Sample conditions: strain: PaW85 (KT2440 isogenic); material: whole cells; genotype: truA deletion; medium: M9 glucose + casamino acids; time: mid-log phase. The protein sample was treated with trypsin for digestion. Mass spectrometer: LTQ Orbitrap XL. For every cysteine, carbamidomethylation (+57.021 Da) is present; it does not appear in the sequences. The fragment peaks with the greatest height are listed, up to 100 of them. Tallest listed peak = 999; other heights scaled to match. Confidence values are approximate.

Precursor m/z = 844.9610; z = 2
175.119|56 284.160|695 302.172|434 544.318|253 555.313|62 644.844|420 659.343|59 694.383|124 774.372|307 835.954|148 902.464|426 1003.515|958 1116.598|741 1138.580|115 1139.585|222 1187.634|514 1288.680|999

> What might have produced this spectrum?
TSLVTALTKDDQQIR [0.99]

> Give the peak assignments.
y1 at 175.119, b3-H2O at 284.160, b3 at 302.172, y4 at 544.318, b6-H2O at 555.313, y11 2+ at 644.844, y5 at 659.343, y12 2+ at 694.383, y6 at 774.372, p-H2O 2+ at 835.954, y7 at 902.464, y8 at 1003.515, y9 at 1116.598, y10 at 1187.634, y11 at 1288.680

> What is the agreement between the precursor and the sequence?
m/z calculated: 844.9625. Resulting error: -1.8 ppm.

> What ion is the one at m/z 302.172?
The m/z 302.172 peak is b3, meaning the first 3 residues (TSL), charge 1+.

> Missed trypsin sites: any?
Cleavage was missed after K9, for a total of 1.

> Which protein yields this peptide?
Guanylate kinase (gmk, Q88C87), residues 20 to 34.